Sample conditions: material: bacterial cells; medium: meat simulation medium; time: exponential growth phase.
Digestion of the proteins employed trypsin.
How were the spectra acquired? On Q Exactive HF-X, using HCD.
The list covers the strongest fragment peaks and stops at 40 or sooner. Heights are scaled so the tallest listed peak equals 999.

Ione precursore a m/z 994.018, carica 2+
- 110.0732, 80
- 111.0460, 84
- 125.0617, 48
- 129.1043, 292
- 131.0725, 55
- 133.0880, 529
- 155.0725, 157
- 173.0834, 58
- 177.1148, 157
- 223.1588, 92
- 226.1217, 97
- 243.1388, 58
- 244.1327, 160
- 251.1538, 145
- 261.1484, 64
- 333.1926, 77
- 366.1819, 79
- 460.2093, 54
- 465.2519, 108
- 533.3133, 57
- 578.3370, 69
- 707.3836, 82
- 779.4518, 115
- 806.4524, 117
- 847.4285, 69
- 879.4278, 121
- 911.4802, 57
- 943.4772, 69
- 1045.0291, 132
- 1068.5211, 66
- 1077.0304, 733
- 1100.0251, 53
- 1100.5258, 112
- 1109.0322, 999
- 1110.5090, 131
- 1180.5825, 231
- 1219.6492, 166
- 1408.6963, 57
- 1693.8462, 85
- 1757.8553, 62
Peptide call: HLDVIEVPYVEDATMVR as its M+1 isotope (highly likely)
Modified residues: none | Chemical formula: C88H140N22O28S | Monoisotopic mass: 1984.9928 Da | Bond coverage: 6 of 16 | Neutral mass: 1986.021 Da (M+1 peak) | Residues whose order the peaks leave open: H1-L2, P8-R17
Fragment annotation: 1180.5825: y10; 1408.6963: y12; 251.1538: b2; 366.1819: b3; 465.2519: b4; 578.3370: b5; 707.3836: b6; 806.4524: b7; 223.1588: a2; 110.0732: immonium H